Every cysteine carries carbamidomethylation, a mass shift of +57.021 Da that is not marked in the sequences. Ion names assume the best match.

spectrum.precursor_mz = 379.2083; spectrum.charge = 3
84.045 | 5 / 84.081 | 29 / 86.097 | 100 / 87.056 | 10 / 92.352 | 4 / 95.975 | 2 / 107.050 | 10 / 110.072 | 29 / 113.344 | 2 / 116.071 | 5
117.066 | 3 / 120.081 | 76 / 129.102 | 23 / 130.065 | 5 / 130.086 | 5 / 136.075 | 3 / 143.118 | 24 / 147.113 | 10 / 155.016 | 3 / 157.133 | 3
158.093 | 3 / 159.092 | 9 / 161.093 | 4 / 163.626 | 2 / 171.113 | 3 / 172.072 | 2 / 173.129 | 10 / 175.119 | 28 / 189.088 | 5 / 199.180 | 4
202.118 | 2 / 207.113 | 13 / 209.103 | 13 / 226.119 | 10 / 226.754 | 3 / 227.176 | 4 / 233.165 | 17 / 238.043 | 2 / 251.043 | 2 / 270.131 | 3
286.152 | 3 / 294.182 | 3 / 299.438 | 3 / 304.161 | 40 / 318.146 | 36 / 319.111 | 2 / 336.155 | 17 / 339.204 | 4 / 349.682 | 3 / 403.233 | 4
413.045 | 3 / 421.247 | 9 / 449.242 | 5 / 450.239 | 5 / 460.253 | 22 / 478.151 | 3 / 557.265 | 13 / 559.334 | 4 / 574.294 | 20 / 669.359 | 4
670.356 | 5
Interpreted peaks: 84.045 [immonium E-H2O], 86.097 [immonium L/I], 87.056 [immonium N], 120.081 [immonium F], 158.093 [y_1-NH3], 161.093 [a_2], 172.072 [int(NG)], 175.119 [y_1], 189.088 [b_2], 199.180 [int(II-CO)], 202.118 [y_3++], 227.176 [int(II)], 286.152 [y_2-H2O], 304.161 [y_2], 318.146 [b_3-H2O], 336.155 [b_3], 403.233 [y_3], 421.247 [a_4], 449.242 [b_4], 460.253 [y_4], 557.265 [y_5-NH3], 574.294 [y_5], 669.359 [y_6-H2O], 670.356 [y_6-NH3]
Putative peptide: TSFIINGVER (firm)
Mods: none
Chemical formula: C50H82N14O16
Error: -0.2 ppm
Protein match: Bifunctional DNA-directed RNA polymerase subunit beta-beta' (rpoBC, O25806)

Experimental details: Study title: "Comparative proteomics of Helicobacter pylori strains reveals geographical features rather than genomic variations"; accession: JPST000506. The sample: organism: Helicobacter pylori. The enzyme used for digestion was trypsin.